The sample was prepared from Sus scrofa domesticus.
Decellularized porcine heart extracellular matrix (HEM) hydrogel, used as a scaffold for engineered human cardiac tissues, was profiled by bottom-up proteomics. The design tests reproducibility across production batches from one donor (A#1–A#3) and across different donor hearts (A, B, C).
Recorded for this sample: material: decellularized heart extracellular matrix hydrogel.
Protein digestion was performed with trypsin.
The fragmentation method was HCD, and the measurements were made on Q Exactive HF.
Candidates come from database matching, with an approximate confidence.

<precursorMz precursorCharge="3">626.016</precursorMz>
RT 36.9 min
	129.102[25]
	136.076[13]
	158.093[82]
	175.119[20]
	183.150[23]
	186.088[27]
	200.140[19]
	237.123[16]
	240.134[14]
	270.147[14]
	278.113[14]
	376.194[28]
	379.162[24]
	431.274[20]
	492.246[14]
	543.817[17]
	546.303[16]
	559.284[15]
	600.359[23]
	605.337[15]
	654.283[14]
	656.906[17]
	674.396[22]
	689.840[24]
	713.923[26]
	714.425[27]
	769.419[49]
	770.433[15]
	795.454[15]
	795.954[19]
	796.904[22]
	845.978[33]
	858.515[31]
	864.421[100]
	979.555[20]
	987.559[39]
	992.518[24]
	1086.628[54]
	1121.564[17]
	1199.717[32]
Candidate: [Carbamidomethyl]-GATYNIIVEALKDQKR
Estimated probability: 65%
Observed mass: 1875.026 Da
Explained peaks:
Imm-Y 136.076
a2 158.093
y1 175.119
b2 186.088
YN internal 278.113
TYN internal 379.162
y3 431.274
TYNI internal 492.246
y9^2+ 543.817
y4 546.303
y10^2+ 600.359
y11^2+ 656.906
y5 674.396
y12^2+ 713.923
y12^2+ iso1 714.425
y13^2+ 795.454
y13^2+ iso1 795.954
y14^2+ 845.978
y7 858.515
y8 987.559
y9 1086.628
y10 1199.717